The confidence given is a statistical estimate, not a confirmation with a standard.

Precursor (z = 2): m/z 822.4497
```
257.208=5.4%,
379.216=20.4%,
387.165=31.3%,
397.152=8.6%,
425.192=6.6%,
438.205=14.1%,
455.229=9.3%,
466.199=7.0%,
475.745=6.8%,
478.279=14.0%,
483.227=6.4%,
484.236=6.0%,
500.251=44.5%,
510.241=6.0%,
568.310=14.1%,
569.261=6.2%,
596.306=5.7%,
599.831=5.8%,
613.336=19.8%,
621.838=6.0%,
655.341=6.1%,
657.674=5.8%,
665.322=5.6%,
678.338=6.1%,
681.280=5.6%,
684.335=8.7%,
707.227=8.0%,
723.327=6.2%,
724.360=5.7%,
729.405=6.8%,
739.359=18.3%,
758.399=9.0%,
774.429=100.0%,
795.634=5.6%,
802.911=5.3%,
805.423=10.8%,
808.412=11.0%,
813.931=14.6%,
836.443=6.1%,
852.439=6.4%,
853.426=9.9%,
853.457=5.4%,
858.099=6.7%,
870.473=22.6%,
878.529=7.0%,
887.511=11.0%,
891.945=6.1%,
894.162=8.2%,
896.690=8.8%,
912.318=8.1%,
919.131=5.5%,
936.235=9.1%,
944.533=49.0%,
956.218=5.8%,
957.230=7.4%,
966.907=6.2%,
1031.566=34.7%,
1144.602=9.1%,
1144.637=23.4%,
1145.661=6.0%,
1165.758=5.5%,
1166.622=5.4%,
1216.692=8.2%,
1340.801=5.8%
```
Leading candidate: LSNNALSGLPQAVFGR, 90%
Modified residues: none | Share of listed intensity explained: 54% | Cleavages seen: 7 of 15 | Neutral mass: 1642.885 Da
Matched peaks:
```
257.208=5.4% <n/a>,
379.216=20.4% <y3>,
387.165=31.3% <internal-SNNA>,
397.152=8.6% <n/a>,
425.192=6.6% <n/a>,
438.205=14.1% <n/a>,
455.229=9.3% <n/a>,
466.199=7.0% <n/a>,
475.745=6.8% <n/a>,
478.279=14.0% <y4>,
483.227=6.4% <b5-NH3>,
484.236=6.0% <n/a>,
500.251=44.5% <b5>,
510.241=6.0% <n/a>,
568.310=14.1% <n/a>,
569.261=6.2% <n/a>,
596.306=5.7% <b6-NH3>,
599.831=5.8% <y12-NH3++>,
613.336=19.8% <b6>,
621.838=6.0% <n/a>,
655.341=6.1% <n/a>,
657.674=5.8% <n/a>,
665.322=5.6% <n/a>,
678.338=6.1% <n/a>,
681.280=5.6% <n/a>,
684.335=8.7% <n/a>,
707.227=8.0% <n/a>,
723.327=6.2% <n/a>,
724.360=5.7% <n/a>,
729.405=6.8% <n/a>,
739.359=18.3% <n/a>,
758.399=9.0% <n/a>,
774.429=100.0% <y7>,
795.634=5.6% <n/a>,
802.911=5.3% <n/a>,
805.423=10.8% <n/a>,
808.412=11.0% <n/a>,
813.931=14.6% <p-NH3++>,
836.443=6.1% <n/a>,
852.439=6.4% <n/a>,
853.426=9.9% <n/a>,
853.457=5.4% <b9-NH3>,
858.099=6.7% <n/a>,
870.473=22.6% <b9>,
878.529=7.0% <n/a>,
887.511=11.0% <y8>,
891.945=6.1% <n/a>,
894.162=8.2% <n/a>,
896.690=8.8% <n/a>,
912.318=8.1% <n/a>,
919.131=5.5% <n/a>,
936.235=9.1% <n/a>,
944.533=49.0% <y9>,
956.218=5.8% <n/a>,
957.230=7.4% <n/a>,
966.907=6.2% <n/a>,
1031.566=34.7% <y10>,
1144.602=9.1% <n/a>,
1144.637=23.4% <y11>,
1145.661=6.0% <n/a>,
1165.758=5.5% <n/a>,
1166.622=5.4% <b12>,
1216.692=8.2% <n/a>,
1340.801=5.8% <n/a>
```

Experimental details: Protease: trypsin.